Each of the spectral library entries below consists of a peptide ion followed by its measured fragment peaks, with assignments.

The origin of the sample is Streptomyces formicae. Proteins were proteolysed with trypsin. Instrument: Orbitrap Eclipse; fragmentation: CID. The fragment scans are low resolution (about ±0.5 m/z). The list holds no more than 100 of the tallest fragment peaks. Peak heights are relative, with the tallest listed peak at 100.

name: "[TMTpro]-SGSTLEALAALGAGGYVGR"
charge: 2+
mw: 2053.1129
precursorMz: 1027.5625
m_z: [392.16,535.30,536.34,608.30,619.37,637.24,658.33,679.32,722.47,736.37,750.44,771.32,825.35,849.36,849.67,851.43,861.57,864.39,874.80,875.30,879.39,880.45,897.32,906.53,920.42,950.40,950.76,954.04,965.51,965.93,966.46,967.07,967.98,968.86,971.40,972.36,974.91,975.37,978.05,991.58,992.63,996.71,997.29,1000.62,1000.96,1001.35,1001.79,1003.80,1005.57,1006.61,1007.11,1007.60,1009.47,1009.94,1010.51,1012.61,1018.49,1063.55,1064.28,1083.61,1084.58,1104.56,1105.49,1116.47,1133.50,1134.63,1135.69,1157.49,1175.60,1176.58,1205.54,1205.89,1267.53,1283.55,1287.57,1304.57,1305.65,1317.80,1318.61,1318.98,1375.75,1396.60,1397.63,1417.84,1446.76,1518.70,1605.82,1649.78,1662.72,1663.91,1824.90,1892.78,1893.91,1894.88,1895.82,1896.90,1897.85,1898.88,1899.82,1900.90]
RelativeIntensity: [6,5,7,9,5,11,17,7,5,32,18,5,15,14,7,6,5,7,13,13,41,10,7,10,31,34,8,11,14,100,60,31,9,12,34,9,24,14,9,53,38,10,13,7,6,17,6,6,15,7,8,5,22,28,8,8,7,43,5,25,5,24,6,5,7,37,9,5,42,13,25,10,5,5,10,21,6,5,18,5,13,36,14,14,10,12,5,9,11,7,9,6,30,15,15,52,44,35,24,7]
ann: ["b1",null,"b3","y6","b4-18","b4",null,"y7","a5","y8","b5",null,null,"y9",null,"a6",null,null,null,null,"b6","b6 M+1",null,null,"y10","b7",null,null,null,null,null,null,null,null,null,null,null,null,null,"y11","y11 M+1",null,null,null,null,null,null,null,null,null,null,null,null,null,null,null,"precursor-18(2+)","b8",null,null,null,"y12","y12 M+1","b9-18",null,"b9","b9 M+1","y13-18","y13","y13 M+1","b10",null,null,null,"y14-17","y14","y14 M+1",null,"b11",null,"b12",null,null,"y15","b13","y16","y17",null,"y18","y18 M+1",null,null,null,null,null,null,null,null,null,null]
ID confidence: confident, 99%

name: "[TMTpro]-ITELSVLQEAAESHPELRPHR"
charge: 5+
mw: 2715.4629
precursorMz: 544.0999
m_z: [315.72,339.73,340.21,381.24,381.83,415.77,416.37,418.32,420.09,424.76,425.32,443.44,445.34,451.30,452.58,453.09,465.27,465.90,467.40,468.15,474.22,474.78,478.73,489.25,490.05,501.31,504.46,510.18,510.70,514.12,518.01,518.48,521.77,528.24,528.69,530.83,531.35,531.88,537.05,538.27,552.86,553.34,564.84,579.32,590.86,623.60,623.93,624.29,624.78,629.29,629.78,647.03,647.46,648.40,649.38,650.21,652.65,653.16,654.52,659.31,664.79,665.35,674.47,690.27,690.80,700.29,700.83,701.34,728.80,733.28,733.79,735.82,736.40,737.27,737.76,738.29,738.87,742.29,743.36,761.44,762.50,765.17,784.35,830.45,831.40,848.46,849.44,947.55,948.49]
RelativeIntensity: [3,3,2,6,2,11,2,3,2,15,2,14,8,4,2,2,27,10,11,7,6,3,3,2,17,2,4,6,9,2,17,8,2,2,3,10,4,3,3,3,3,7,4,4,100,9,11,10,2,2,2,2,2,18,5,2,29,47,1,2,2,2,1,4,10,3,3,1,1,2,3,3,1,2,2,2,2,4,1,4,2,2,3,8,3,4,1,3,1]
ann: [null,null,null,null,null,null,null,"b1",null,"b5(2+)",null,null,null,null,null,null,null,null,"y12(3+)",null,null,null,null,null,null,null,null,null,null,null,null,null,null,null,null,"b7(2+)",null,null,null,null,null,null,null,null,"y15(3+)",null,"y16(3+)",null,null,null,null,null,null,"b3","b3 M+1",null,null,"y17(3+)",null,null,null,null,null,null,null,null,null,null,null,null,null,null,null,null,null,null,null,null,null,"b4","b4 M+1",null,null,null,null,"b5","b5 M+1","b6","b6 M+1"]
ID confidence: confident, 99%

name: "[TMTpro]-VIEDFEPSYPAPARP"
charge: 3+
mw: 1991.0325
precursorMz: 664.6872
m_z: [304.57,305.23,323.12,330.20,386.24,386.78,392.14,420.70,440.33,441.18,451.33,452.30,454.73,455.28,469.26,469.71,478.27,478.82,479.32,517.39,519.22,519.69,542.80,550.34,551.29,560.76,561.33,583.26,591.81,593.75,594.25,599.33,607.73,608.38,609.37,616.03,620.77,626.09,626.59,629.77,630.31,638.46,643.89,644.55,646.29,647.26,650.67,652.39,655.88,656.35,683.77,684.43,731.47,735.85,760.42,761.42,762.39,772.30,776.90,777.57,778.35,779.36,835.96,860.89,861.46,861.93,873.58,874.46,878.34,890.14,908.48,909.47,909.92,910.59,916.97,917.33,918.44,918.98,919.53,920.12,938.87,939.45,939.98,955.55,956.57,957.49,1037.52,1038.51,1039.48,1120.54,1168.59,1169.52,1171.61,1172.60,1173.54,1174.65,1203.61,1204.60,1384.62,1385.78]
RelativeIntensity: [10,8,5,10,7,6,6,6,25,8,20,7,13,10,5,8,84,61,12,6,18,22,9,11,10,33,20,6,13,6,6,9,11,100,53,20,13,13,13,38,27,19,28,10,10,28,10,9,25,10,24,65,9,5,18,24,10,5,7,7,8,9,5,6,15,7,30,9,7,17,10,11,5,13,6,5,9,7,14,10,6,26,12,25,21,7,76,63,11,17,5,8,10,20,8,6,9,5,6,6]
ann: [null,null,null,null,"y7(2+)",null,null,"y8-18(2+)","y4","y4 M+1",null,null,null,null,"y9-18(2+)",null,"y9(2+)",null,null,"b2",null,null,"y10(2+)",null,null,null,null,null,null,null,null,null,null,"y6","y6 M+1",null,null,null,null,null,null,null,null,null,null,null,null,null,null,null,null,null,null,null,null,"b4","b4 M+1",null,"b11(2+)",null,null,null,null,"b13(2+)",null,null,null,null,null,null,"b5",null,null,null,null,null,null,null,null,null,null,null,null,"y9",null,null,"b6","b6 M+1",null,null,null,null,null,null,null,null,"b8-18","b8-18 M+1","b9","b9 M+1"]
ID confidence: confident, 99%

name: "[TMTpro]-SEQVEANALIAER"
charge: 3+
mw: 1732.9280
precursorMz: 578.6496
m_z: [174.98,175.29,228.94,304.07,325.18,340.05,361.10,374.65,375.12,375.59,376.03,393.78,429.57,439.24,439.75,440.21,466.20,474.82,475.33,485.15,488.23,489.35,493.65,494.29,497.32,512.26,520.57,522.96,531.68,532.34,538.22,539.07,540.45,543.12,544.21,551.27,552.24,557.90,558.74,566.87,567.32,567.79,568.30,569.71,573.05,601.41,602.03,602.49,603.18,615.31,615.80,623.78,624.29,624.80,649.34,650.28,650.59,664.26,672.41,673.26,673.59,680.28,680.87,681.43,707.52,707.97,715.87,716.40,716.80,738.21,748.41,749.40,769.37,780.31,780.87,781.56,786.34,786.75,787.34,787.93,788.85,789.45,789.75,790.95,805.08,846.32,857.52,858.69,859.52,882.48,948.71,970.38,986.42,986.85,987.51,996.71,997.51,998.68,999.66,1134.46]
RelativeIntensity: [6,8,3,22,15,3,4,16,76,4,17,5,4,29,25,5,3,27,11,5,53,10,3,4,7,3,3,3,9,14,3,4,6,4,9,3,4,5,7,12,89,93,8,8,6,61,14,12,3,6,9,26,66,15,20,7,4,3,24,8,3,46,100,8,3,4,21,32,9,4,19,5,4,3,13,9,17,4,18,6,5,4,7,7,4,3,21,8,3,3,3,7,10,3,3,5,10,6,5,3]
ann: [null,null,null,"y2","b3(2+)",null,null,null,"y3",null,null,"y7(2+)",null,"b5(2+)",null,null,null,"b6(2+)",null,null,"y4","y4 M+1",null,null,null,null,null,null,"b7(2+)",null,null,null,null,null,null,null,null,null,null,null,"b8(2+)",null,null,null,null,"y5",null,null,null,null,null,null,"b9(2+)",null,"b3","b3 M+1",null,null,"y6","y6 M+1",null,null,"b10(2+)",null,null,null,"b11(2+)",null,null,null,"b4","b4 M+1",null,null,"b12(2+)",null,"y7",null,null,null,null,null,null,null,null,null,"y8","y8 M+1",null,null,null,null,"y9",null,null,null,null,null,null,null]
ID confidence: confident, 99%